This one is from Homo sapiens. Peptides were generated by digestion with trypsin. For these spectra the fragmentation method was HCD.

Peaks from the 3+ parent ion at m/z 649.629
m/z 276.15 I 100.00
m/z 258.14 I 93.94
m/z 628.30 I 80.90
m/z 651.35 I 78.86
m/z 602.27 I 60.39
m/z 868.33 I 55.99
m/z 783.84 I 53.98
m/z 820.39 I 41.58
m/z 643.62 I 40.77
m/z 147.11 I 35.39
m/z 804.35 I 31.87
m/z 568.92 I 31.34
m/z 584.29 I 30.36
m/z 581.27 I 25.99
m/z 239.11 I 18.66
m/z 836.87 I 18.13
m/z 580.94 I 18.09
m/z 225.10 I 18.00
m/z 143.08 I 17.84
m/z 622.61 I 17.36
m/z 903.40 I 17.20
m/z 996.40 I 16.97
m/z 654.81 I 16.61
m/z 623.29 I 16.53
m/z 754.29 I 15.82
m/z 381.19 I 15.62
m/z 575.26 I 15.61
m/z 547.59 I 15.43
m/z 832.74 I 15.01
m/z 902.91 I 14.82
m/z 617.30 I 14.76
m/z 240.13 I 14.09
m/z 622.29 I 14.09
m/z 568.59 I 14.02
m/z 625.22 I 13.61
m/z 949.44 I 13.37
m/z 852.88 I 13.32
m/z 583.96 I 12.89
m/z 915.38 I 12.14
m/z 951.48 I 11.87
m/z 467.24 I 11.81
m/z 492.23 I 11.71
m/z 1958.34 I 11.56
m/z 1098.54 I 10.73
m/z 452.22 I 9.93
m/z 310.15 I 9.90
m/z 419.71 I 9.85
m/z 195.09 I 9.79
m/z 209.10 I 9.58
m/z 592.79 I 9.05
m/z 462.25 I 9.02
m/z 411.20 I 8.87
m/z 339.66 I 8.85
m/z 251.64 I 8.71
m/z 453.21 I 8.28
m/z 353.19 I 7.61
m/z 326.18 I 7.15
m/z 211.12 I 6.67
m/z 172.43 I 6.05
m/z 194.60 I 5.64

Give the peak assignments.
147.11 y1; 276.15 y2; 492.23 y4; 754.29 y6; 868.33 y7; 996.40 y8; 783.84 y13 2+; 568.59 y14 3+; 902.91 y15 2+; 602.27 y15 3+; 143.08 b2; 381.19 b4; 452.22 b5; 581.27 b6; 419.71 b8 2+; 951.48 b9; 654.81 b12 2+; 258.14 y2-H2O; 575.26 y5-CH4SO; 820.39 b8-H2O; 411.20 b8-NH3 2+; 467.24 b9-H2O 2+; 353.19 a4; 628.30 parent-CH4SO 3+; 643.62 parent-H2O 3+; 209.10 internal-HA; 211.12 internal-TH-CO; 239.11 internal-TH; 310.15 internal-ATH

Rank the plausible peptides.
* AATHAEKELQNDM(ox)TDEK: secure, 99%